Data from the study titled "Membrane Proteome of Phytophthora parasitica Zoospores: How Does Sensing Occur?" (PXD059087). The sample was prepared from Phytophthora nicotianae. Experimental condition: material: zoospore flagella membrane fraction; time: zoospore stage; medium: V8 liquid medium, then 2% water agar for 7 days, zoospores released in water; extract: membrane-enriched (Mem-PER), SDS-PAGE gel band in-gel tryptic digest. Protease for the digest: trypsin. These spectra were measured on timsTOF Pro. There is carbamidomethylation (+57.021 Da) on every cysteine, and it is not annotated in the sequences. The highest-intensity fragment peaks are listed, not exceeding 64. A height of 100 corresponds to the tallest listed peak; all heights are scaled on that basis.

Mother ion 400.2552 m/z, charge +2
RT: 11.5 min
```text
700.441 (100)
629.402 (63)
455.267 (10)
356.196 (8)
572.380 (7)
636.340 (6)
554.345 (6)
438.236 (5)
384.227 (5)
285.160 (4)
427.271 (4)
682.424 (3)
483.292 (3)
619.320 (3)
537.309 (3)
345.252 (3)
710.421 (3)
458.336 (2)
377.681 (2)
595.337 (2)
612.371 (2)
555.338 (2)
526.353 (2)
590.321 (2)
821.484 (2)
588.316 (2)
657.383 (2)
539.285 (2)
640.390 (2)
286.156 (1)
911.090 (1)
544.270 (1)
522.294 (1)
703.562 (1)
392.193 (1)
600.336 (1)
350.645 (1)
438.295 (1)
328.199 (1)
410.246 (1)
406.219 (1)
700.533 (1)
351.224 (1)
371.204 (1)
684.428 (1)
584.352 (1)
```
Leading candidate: VAGNLVVK (confidence 0.99)
Mass error: -0.6 ppm | Cleavages seen: 5 of 7 | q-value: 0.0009 | Measured neutral mass: 798.496 Da | Order taken from the database: V6-K8
What each peak is: {"285.160": "int. GNL", "345.252": "y3", "356.196": "int. AGNL", "384.227": "int. GNLV", "427.271": "a5", "438.236": "b5-NH3", "455.267": "b5", "458.336": "y4", "537.309": "b6-NH3", "572.380": "y5", "612.371": "y6-NH3", "629.402": "y6", "700.441": "y7"}